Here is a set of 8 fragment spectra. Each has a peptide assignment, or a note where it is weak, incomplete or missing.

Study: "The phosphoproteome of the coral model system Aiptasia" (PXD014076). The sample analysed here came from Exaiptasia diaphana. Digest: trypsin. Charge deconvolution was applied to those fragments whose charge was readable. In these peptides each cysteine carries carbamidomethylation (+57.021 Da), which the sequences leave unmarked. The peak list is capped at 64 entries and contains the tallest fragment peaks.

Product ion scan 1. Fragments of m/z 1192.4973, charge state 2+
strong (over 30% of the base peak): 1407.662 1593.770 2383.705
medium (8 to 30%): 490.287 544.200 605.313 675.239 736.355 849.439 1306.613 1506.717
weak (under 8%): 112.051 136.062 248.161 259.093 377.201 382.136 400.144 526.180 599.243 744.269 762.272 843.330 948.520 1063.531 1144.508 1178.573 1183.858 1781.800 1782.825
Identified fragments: 248.16 y2+ +TK, 377.20 y3+ +E, 490.29 y4+ +L, 605.31 y5+ +D, 736.36 y6+ +M, 849.44 y7+ +L, 948.52 y8+ +V, 1063.53 y9+ +D, 1178.57 y10+ +D, 1306.61 y11+ +Q, 1407.66 y12+ +T, 1506.72 y13+ +V, 1593.77 y14+ +S, 1781.80 y16+ +GM
Call: SSSS(+79.97)SSGMSVTQDDVLMDLETK
Probability correct: 20%
Alternatives: SSSSS(+79.97)SGMSVTQDDVLMDLETK - 20%; SSS(+79.97)SSSGMSVTQDDVLMDLETK - 15%; SS(+79.97)SSSSGMSVTQDDVLMDLETK - 15%

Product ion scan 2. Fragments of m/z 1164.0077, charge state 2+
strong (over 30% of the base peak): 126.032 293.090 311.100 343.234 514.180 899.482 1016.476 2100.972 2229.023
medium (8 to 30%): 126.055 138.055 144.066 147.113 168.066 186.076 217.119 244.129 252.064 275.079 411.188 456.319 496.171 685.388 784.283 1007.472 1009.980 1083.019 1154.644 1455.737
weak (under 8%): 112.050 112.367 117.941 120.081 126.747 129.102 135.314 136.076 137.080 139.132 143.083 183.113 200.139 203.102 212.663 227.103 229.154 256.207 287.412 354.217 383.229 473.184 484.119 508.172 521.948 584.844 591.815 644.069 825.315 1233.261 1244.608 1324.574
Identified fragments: 147.11 y1+ +K, 343.23 y3+ +PV, 456.32 y4+ +I, 685.39 y6+ +ND, 899.48 y8+ +DV, 1154.64 y11+ +GVV, 1455.74 y14+ +GDE, 1016.48 y20++, 129.10 y1-H2O+, 229.15 y2-NH3+, 1007.47 y20-H2O++, 2100.97 y21-H3PO4+
Call: AGS(+79.97)PSGSM(+15.99)TGDEGVVDVNDIPVK
Probability correct: 45%
Alternatives: AGSPS(+79.97)GSM(+15.99)TGDEGVVDVNDIPVK - 20%; AGSPSGS(+79.97)M(+15.99)TGDEGVVDVNDIPVK - 15%; AGSPSGSM(+15.99)T(+79.97)GDEGVVDVNDIPVK - 10%

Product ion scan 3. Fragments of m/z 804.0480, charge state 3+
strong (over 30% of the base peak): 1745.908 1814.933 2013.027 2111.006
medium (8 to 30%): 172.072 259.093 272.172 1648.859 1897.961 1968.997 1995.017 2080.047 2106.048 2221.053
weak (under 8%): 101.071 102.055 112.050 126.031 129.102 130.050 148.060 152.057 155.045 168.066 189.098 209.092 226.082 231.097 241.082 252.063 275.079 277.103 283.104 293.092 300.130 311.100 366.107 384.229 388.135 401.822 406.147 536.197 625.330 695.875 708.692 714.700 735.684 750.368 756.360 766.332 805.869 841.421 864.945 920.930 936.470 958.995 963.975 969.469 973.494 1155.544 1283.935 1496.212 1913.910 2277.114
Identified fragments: 272.17 y2+ +PR, 384.23 y6++, 1648.86 y13+, 1745.91 y14+ +P, 2111.01 y17+ +PTS(+79.97), 172.07 b2+ +GN, 300.13 b3+ +Q, 864.95 y14-NH3++, 1814.93 y15-H3PO4+, 2013.03 y17-H3PO4+, 2221.05 y18-H2O+, 155.05 b2-NH3+, 283.10 b3-NH3+, 366.11 int. PTS(+79.97), 101.07 immonium Q, 102.06 immonium E
Call: GNQPTS(+79.97)PPYENQLHPLREPR
Probability correct: 80%
Alternatives: GNQPT(+79.97)SPPYENQLHPLREPR - 5%

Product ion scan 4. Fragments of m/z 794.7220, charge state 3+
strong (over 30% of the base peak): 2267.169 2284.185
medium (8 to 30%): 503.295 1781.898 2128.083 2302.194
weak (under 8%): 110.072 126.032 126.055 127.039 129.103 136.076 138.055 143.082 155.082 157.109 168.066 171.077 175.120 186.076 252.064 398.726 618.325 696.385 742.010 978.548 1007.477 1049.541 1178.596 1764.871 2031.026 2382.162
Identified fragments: 175.12 y1+ +R, 503.30 y4+ +INT, 618.33 y5+ +D, 1049.54 y9+, 398.73 b7++, 157.11 y1-H2O+, 1007.48 y17-H2O++, 2031.03 y18-H3PO4+, 2128.08 y19-H3PO4+, 978.55 b9-H3PO4+, 1781.90 b16-H3PO4+, 2382.16 precursor+
Call: RPPSTTRIS(+79.97)QEGNLFDINTR
Probability correct: 75%
Alternatives: RPPS(+79.97)TTRISQEGNLFDINTR - 5%

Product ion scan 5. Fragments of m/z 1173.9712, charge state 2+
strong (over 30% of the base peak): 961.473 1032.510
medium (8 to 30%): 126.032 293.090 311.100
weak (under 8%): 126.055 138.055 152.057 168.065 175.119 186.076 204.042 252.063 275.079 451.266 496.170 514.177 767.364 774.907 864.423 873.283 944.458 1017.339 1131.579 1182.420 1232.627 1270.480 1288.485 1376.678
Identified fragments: 175.12 y1+ +R, 451.27 y3+ +IY, 767.36 y6+ +SND, 864.42 y7+ +P, 961.47 y8+ +P, 1032.51 y9+ +A, 1131.58 y10+ +V, 1232.63 y11+ +T, 1376.68 y13+ +GS, 873.28 b9-H3PO4+, 1017.34 b11-H3PO4+, 1288.49 b14-H3PO4+
Call: ASGNDS(+79.97)DDEGSTVAPPSNDIYR
Probability correct: 55%
Alternatives: AS(+79.97)GNDSDDEGSTVAPPSNDIYR - 35%

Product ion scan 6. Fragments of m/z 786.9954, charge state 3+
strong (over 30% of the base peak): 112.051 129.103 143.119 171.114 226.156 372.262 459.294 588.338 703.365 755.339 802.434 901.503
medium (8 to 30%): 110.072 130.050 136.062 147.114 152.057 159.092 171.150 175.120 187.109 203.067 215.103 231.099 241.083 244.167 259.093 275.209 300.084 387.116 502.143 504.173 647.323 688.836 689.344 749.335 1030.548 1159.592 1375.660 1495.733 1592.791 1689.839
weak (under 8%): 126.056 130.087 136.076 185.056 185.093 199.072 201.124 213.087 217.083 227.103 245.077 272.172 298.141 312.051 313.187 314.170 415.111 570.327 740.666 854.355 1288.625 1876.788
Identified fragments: 147.11 y1+ +K, 275.21 y2+ +K, 372.26 y3+ +P, 459.29 y4+ +S, 588.34 y5+ +E, 703.37 y6+ +D, 802.43 y7+ +V, 901.50 y8+ +V, 1030.55 y9+ +E, 1159.59 y10+ +E, 1288.63 y11+ +E, 1375.66 y12+ +S, 171.11 b2+ +AV, 129.10 y1-H2O+, 130.09 y1-NH3+, 570.33 y5-H2O+, 1876.79 y17-H3PO4+, 143.12 a2+, 185.06 int. DS-H2O, 185.09 int. SP, 187.11 int. VD-CO, 199.07 int. SE-H2O, 203.07 int. DS, 215.10 int. VD, 217.08 int. SE, 226.16 int. PK, 231.10 int. EE-CO, 241.08 int. EE-H2O, 245.08 int. DE, 259.09 int. EE, 313.19 int. SPK, 314.17 int. VVD
Call: AVVDS(+79.97)DSDDSEEEVVDESPKK
Probability correct: 55%
Alternatives: AVVDSDS(+79.97)DDSEEEVVDESPKK - 40%

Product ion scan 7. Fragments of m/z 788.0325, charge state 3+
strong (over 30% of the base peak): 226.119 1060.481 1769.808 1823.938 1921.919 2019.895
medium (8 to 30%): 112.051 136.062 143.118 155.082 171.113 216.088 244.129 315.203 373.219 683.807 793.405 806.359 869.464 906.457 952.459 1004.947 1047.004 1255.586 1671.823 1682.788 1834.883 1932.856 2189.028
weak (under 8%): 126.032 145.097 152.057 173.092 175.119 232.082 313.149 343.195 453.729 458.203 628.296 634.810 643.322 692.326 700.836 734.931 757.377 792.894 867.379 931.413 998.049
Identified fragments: 175.12 y1+ +R, 373.22 y3+ +PT, 906.46 y7+, 453.73 y7++, 628.30 y10++ +PAT(+79.97), 692.33 y11++ +Q, 806.36 y13++ +LD, 1682.79 y14+ +A, 1769.81 y15+ +S, 1932.86 y16+ +Y, 2019.90 y17+ +S, 173.09 b2+ +AT, 244.13 b3+ +A, 343.20 b4+ +V, 643.32 y11-H3PO4++, 683.81 y11-NH3++, 700.84 y12-H3PO4++, 757.38 y13-H3PO4++, 792.89 y14-H3PO4++, 1671.82 y15-H3PO4+, 1834.88 y16-H3PO4+, 1921.92 y17-H3PO4+, 155.08 b2-H2O+, 226.12 b3-H2O+, 145.10 a2+, 315.20 a4+, 143.12 int. AV-CO, 171.11 int. AV
Call: ATAVSYSALDQPAT(+79.97)PVRT(+79.97)PTR
Probability correct: 98%
Modifications: phosphorylation on T14 and phosphorylation on T18; Calculated mass: 2361.0767 Da; Precursor mass error: -0.4 ppm; Bonds covered: 12 of 20; Stretches of unproven order: A1-T2, L9-D10, P12-T14, P15-T18, P19-T20

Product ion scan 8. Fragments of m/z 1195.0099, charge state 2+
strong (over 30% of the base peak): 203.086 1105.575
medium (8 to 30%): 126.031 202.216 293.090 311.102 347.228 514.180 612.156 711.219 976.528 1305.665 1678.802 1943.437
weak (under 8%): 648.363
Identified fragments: 347.23 y3+ +SIK, 648.36 y6+ +TAE, 976.53 y9+ +SQL, 1105.58 y10+ +E, 1678.80 y15+, 612.16 b5+, 711.22 b6+ +V, 514.18 b5-H3PO4+
Call: (+42.01)-AESS(+79.97)DVDEETVESQLTAESIK
Probability correct: 60%
Alternatives: (+42.01)-AES(+79.97)SDVDEETVESQLTAESIK - 25%